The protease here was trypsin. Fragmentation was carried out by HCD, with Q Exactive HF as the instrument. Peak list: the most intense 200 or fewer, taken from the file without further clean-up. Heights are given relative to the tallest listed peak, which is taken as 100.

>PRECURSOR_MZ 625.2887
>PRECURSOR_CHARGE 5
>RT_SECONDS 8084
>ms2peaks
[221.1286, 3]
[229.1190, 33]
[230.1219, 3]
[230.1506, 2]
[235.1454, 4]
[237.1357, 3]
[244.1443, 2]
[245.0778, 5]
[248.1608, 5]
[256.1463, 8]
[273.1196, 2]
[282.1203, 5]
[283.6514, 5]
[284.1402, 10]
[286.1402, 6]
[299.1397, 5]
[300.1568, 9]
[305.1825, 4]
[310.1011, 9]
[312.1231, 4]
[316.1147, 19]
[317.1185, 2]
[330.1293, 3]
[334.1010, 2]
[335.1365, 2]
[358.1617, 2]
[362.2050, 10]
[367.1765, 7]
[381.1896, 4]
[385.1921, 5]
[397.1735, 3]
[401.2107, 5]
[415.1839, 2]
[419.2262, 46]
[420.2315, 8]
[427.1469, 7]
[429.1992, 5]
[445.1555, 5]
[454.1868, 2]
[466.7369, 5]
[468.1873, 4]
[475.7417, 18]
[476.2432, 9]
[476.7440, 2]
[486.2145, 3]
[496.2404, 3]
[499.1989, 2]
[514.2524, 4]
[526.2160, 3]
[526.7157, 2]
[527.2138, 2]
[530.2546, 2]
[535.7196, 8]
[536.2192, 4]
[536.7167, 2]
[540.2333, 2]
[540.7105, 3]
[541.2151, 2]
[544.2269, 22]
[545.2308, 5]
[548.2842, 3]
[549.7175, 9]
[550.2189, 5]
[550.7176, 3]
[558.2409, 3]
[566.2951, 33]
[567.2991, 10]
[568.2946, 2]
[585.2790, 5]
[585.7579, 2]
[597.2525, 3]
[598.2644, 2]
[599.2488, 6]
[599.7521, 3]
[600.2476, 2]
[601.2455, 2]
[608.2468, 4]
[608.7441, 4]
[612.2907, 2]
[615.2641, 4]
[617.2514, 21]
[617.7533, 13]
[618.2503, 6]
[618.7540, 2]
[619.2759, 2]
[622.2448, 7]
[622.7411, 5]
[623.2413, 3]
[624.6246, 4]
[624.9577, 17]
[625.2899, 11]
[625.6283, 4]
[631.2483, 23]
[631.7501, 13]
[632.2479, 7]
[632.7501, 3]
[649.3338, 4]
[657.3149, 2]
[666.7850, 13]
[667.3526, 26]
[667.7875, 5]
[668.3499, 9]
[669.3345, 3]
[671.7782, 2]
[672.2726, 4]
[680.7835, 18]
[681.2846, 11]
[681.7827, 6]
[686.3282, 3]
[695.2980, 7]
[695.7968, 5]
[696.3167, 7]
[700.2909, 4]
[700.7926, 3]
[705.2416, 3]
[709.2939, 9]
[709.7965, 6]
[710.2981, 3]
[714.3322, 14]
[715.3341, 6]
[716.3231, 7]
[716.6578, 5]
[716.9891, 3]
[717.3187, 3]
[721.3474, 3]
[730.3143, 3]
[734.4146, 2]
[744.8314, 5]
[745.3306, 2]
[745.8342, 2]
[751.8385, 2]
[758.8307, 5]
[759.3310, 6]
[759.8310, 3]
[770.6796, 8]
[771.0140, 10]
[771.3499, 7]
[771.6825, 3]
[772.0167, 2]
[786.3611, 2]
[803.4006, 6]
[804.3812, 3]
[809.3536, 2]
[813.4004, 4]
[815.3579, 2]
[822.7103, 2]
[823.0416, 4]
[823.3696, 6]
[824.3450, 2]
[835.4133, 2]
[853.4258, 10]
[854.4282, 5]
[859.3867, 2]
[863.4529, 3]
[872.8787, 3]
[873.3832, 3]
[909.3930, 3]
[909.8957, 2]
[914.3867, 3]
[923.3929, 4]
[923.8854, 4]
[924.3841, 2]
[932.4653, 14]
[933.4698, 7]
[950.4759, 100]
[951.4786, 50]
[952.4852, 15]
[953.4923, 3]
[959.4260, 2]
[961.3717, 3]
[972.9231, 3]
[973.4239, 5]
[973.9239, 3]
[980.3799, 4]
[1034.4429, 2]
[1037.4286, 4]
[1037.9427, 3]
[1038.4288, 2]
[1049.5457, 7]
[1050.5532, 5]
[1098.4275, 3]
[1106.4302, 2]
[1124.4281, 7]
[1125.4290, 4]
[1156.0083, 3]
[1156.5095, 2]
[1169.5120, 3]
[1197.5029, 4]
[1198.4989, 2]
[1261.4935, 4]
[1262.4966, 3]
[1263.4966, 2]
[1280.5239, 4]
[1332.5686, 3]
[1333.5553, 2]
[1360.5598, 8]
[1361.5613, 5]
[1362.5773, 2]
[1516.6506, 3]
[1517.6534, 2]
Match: VEAEDLGVYYC[+305.0682]FQGSHVPRTFGGGTK
Confidence: about even
Alternative assignments: n/a
Measured neutral mass: 3121.407 Da
Fragment ions: 229.1190 (b2) | 230.1219 (b2 isotope) | 230.1506 (y2-18) | 248.1608 (y2) | 273.1196 (int(QGS)) | 282.1203 (int(GSH)) | 283.6514 (y6^2+) | 286.1402 (int(DLG)) | 300.1568 (b3) | 305.1825 (y3) | 316.1147 (int(AED)) | 317.1185 (int(AED) isotope) | 330.1293 (int(EAE)) | 358.1617 (int(EDL)) | 362.2050 (y4) | 381.1896 (int(GSHV)) | 415.1839 (int(EDLG)) | 419.2262 (y5) | 420.2315 (y5 isotope) | 429.1992 (b4) | 445.1555 (int(EAED)) | 526.2160 (b5-18) | 544.2269 (b5) | 545.2308 (b5 isotope) | 548.2842 (y6-18) | 566.2951 (y6) | 567.2991 (y6 isotope) | 625.2899 (precursor^5+) | 649.3338 (y7-18) | 657.3149 (b6) | 696.3167 (b7-18) | 714.3322 (b7) | 715.3341 (b7 isotope) | 716.3231 (y17^3+) | 716.6578 (y17^3+ isotope) | 716.9891 (y17^3+ 2nd isotope) | 717.3187 (y17^3+ 3rd isotope) | 770.6796 (y18^3+) | 771.0140 (y18^3+ isotope) | 771.3499 (y18^3+ 2nd isotope) | 771.6825 (y18^3+ 3rd isotope) | 813.4004 (b8) | 822.7103 (y20^3+) | 823.0416 (y20^3+ isotope) | 823.3696 (y20^3+ 2nd isotope)